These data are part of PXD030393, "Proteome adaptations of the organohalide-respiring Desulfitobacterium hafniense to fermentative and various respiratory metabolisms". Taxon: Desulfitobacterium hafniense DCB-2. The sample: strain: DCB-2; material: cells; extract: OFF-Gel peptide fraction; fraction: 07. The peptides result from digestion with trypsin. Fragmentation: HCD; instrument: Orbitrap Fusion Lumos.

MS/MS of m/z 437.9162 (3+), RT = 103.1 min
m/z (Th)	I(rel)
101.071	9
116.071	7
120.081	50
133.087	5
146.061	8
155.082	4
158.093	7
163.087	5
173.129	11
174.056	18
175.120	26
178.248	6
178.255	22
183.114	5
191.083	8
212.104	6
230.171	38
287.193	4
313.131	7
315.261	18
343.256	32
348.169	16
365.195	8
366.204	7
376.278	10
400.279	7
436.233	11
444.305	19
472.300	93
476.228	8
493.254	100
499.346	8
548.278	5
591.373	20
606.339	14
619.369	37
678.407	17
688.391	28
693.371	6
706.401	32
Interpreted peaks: 175.120 = y1 +R, 365.195 = y2 +W[Trp->Kynurenin], 436.233 = y3 +A, 493.254 = y4 +G, 606.339 = y5 +I, 693.371 = y6 +S, 343.256 = b1 +[TMT6plex]-I, 472.300 = b2 +E, 619.369 = b3 +F, 706.401 = b4 +S, 158.093 = y1-NH3, 348.169 = y2-NH3, 476.228 = y4-NH3, 688.391 = b4-H2O, 315.261 = a1, 444.305 = a2, 591.373 = a3, 678.407 = a4, 120.081 = imm F, 230.171 = tag ion
Best match: [TMT6plex]-IEFSIGAW[Trp->Kynurenin]R
ID confidence: 90%
Runners-up: none
PTMs: a TMT 6/10/11-plex tag on the N-terminus and oxidation to kynurenine on W8
Monoisotopic mass: 1310.7186 Da
Precursor mass error: +6.2 ppm
Bond coverage: 8 of 8
Protein match: Formate dehydrogenase (Dhaf_1509, B8FP36)
Protein positions: 574-582
Species: Desulfitobacterium hafniense
Measured neutral mass: 1310.727 Da